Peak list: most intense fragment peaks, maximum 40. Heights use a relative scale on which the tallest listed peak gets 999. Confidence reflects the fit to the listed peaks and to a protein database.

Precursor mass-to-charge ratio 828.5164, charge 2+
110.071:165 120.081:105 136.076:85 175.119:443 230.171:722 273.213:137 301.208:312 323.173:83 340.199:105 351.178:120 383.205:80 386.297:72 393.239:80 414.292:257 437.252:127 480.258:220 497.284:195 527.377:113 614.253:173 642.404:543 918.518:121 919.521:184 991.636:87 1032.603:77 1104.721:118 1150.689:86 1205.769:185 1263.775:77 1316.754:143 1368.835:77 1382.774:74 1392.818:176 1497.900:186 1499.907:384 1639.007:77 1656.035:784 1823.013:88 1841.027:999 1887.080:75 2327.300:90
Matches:
#1 [+229.1629]-YK[+229.1629]QLLTYIR, 90%
PTMs: a TMT 6/10/11-plex tag on the N-terminus and a TMT 6/10/11-plex tag on K2
Mass error: +0.4 ppm
Organism: Homo sapiens
Order taken from the database: K2-L4
Peak annotations:
ion	m/z
imm(Y)	136.076
y1	175.119
tag ion	230.171
b1	393.239
b4	991.636
b5	1104.721
b6	1205.769
b7	1368.835
precursor	1656.035

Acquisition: Taxon: Homo sapiens. Recorded for this sample: strain: iPSC line with NKX2-1 GFP and SFTPC tdTomato reporters; material: iPSC-derived alveolar epithelial type 2 cells; genotype: doxycycline-inducible KRAS G12D in AAVS1; extract: whole proteome; tmt mix: doxycycline vs vehicle. Proteins were subjected to digestion with trypsin. The mass spectrometer was Q Exactive HF-X. The software merged each recognised isotope cluster into one peak at charge 1.